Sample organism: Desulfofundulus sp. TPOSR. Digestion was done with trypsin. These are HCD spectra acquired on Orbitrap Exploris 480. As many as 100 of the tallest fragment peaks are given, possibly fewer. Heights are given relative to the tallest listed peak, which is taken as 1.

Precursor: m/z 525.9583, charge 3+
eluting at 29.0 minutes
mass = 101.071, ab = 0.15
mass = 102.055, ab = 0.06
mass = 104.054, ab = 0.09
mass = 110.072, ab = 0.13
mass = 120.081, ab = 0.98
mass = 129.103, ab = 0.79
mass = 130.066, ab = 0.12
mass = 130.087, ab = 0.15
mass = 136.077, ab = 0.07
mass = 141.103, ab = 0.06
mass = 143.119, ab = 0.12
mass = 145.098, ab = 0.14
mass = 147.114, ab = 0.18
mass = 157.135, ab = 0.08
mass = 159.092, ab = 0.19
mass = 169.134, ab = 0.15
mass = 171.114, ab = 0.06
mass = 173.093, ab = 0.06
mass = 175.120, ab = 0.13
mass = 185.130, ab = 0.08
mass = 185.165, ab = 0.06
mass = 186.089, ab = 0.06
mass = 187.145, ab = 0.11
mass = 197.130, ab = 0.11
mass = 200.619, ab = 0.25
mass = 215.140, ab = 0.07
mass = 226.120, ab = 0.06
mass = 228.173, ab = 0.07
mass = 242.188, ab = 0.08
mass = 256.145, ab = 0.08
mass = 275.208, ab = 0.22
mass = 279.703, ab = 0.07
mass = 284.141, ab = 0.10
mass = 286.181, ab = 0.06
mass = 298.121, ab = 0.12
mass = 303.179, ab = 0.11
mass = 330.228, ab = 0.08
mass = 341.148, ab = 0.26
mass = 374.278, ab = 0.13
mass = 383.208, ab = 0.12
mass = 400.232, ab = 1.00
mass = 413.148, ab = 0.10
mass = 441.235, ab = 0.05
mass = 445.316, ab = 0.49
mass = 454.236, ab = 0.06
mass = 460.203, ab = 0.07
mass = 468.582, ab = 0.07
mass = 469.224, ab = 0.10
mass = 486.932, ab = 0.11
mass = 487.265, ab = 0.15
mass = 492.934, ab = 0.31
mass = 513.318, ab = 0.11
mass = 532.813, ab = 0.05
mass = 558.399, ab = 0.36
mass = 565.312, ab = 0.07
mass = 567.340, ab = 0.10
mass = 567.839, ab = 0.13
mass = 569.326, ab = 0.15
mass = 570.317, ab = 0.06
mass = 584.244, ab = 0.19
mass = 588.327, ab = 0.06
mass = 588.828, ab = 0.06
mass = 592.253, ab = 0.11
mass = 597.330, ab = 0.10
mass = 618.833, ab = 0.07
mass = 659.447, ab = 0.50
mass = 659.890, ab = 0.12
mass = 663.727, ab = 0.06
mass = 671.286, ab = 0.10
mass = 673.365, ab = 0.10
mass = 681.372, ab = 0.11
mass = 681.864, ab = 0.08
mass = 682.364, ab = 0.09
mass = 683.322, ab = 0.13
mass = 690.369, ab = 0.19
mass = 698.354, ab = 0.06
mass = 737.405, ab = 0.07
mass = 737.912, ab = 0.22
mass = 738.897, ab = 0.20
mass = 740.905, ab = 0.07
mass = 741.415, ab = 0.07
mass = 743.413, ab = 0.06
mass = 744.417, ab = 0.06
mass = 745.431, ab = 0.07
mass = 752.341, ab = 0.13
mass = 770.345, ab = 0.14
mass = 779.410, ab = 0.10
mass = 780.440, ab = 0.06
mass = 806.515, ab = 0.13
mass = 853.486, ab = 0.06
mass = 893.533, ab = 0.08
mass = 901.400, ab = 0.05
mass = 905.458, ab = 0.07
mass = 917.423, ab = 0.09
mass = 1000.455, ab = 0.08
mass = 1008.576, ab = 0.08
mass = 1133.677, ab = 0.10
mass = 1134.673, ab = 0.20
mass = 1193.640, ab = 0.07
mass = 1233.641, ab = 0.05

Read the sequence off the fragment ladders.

The precursor at m/z 525.9583 with charge 3+ has a neutral mass of 1574.853 Da.

Series: y; read from: C-terminus; start: water plus a proton (19.018):
y1 147.114: +128.096 = K
y2 275.208: +128.094 = K
y3 374.278: +99.070 = V
y4 445.316: +71.038 = A
y5 558.399: +113.083 = L/I
y6 659.447: +101.048 = T
y7 806.515: +147.068 = F
y8 893.533: +87.018 = S
y9 1008.576: +115.043 = D
y11 1193.640: +185.064 = a gap that may be A + N, or G + Q (this step gives no order)
Taking the last y ion from MH+ leaves 382.22 = a gap that this step does not resolve

b ladder (N-terminus first), start = proton (1.007):
b2 197.130: +196.123 = a gap that may be P + V (this step gives no order)
b3 383.208: +186.078 = W
b 683.322: +300.114 = a gap that may be H + Y, or N + W (this step gives no order)
b 770.345: +87.023 = S
b 917.423: +147.078 = F

Reading, N- to C-terminus: [gap 196.123]W[gap 185.064]DSFTLAVKK (unresolved stretches are given as masses). Read L as L or I.

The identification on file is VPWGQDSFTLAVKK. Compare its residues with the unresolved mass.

VP weighs 196.121, for the gap of 196.123.
GQ weighs 185.080, for the gap of 185.064.
The whole peptide comes to 1574.846 Da, against 1574.853 measured.

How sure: 99%
Annotation:
m/z 101.07: Imm-Q
m/z 120.08: Imm-F
m/z 129.10: y1-H2O
m/z 130.09: y1-NH3
m/z 147.11: y1
m/z 159.09: Imm-W
m/z 169.13: a2
m/z 197.13: b2
m/z 275.21: y2
m/z 279.70: y5++
m/z 330.23: y6++
m/z 374.28: y3
m/z 383.21: b3
m/z 445.32: y4
m/z 492.93: y13+++
m/z 558.40: y5
m/z 584.24: int PWGQD
m/z 588.33: y11-H2O++
m/z 588.83: y11-NH3++
m/z 597.33: y11++
m/z 659.45: y6
m/z 681.37: y12-H2O++
m/z 681.86: y12-NH3++
m/z 682.36: y12-NH3++ isotope
m/z 683.32: b6
m/z 690.37: y12++
m/z 738.90: y13++
m/z 752.34: b7-H2O
m/z 770.35: b7
m/z 806.52: y7
m/z 893.53: y8
m/z 917.42: b8
m/z 1000.46: b9-H2O
m/z 1008.58: y9
m/z 1193.64: y11